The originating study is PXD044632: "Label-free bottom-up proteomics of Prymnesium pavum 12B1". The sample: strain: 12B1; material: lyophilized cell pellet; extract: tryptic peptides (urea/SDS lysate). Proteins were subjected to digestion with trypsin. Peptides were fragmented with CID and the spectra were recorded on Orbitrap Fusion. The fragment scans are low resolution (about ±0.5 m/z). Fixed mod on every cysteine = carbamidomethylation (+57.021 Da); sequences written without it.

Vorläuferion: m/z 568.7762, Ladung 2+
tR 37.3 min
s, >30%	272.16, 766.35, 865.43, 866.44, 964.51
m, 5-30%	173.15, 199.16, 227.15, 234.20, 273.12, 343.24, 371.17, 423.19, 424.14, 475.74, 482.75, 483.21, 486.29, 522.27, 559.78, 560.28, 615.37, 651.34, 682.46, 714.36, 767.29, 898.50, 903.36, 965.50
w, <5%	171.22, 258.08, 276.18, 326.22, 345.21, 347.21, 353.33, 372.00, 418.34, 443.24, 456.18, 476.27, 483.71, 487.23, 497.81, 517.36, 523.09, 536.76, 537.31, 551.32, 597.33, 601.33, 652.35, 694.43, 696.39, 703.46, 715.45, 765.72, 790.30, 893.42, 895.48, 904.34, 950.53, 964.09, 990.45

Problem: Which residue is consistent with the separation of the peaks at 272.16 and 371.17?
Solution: The two peaks differ by 99.01; this matches valine (V), residue mass 99.07.

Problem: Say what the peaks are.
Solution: 276.18 is y2 +EK; 423.19 is y3 +M[Oxidation]; 522.27 is y4 +V; 651.34 is y5 +E; 326.22 is y5^2; 766.35 is y6 +D; 865.43 is y7 +V; 964.51 is y8 +V; 482.75 is y8^2; 173.15 is b2 +TA; 272.16 is b3 +V; 371.17 is b4 +V; 486.29 is b5 +D; 615.37 is b6 +E; 714.36 is b7 +V; 990.45 is b9 +M[Oxidation]E; 258.08 is y2-H2O; 353.33 is b4-H2O; 597.33 is b6-H2O; 696.39 is b7-H2O; 343.24 is a4; 559.78 is p-H2O^2; 372.00 is b4 isotope; 424.14 is y3 isotope; 487.23 is b5 isotope; 523.09 is y4 isotope; 652.35 is y5 isotope; 715.45 is b7 isotope; 767.29 is y6 isotope; 866.44 is y7 isotope; 965.50 is y8 isotope

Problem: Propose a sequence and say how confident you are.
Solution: TAVVDEVM[Oxidation]EK, almost certain, 99%

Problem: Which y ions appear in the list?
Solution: y2, y3, y4, y5, y6, y7 and y8.

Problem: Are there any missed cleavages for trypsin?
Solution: Missed sites: 0.

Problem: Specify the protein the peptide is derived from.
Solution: Uncharacterized protein (AB1Y20_021241, A0AB34JKY8), residues 37 to 46.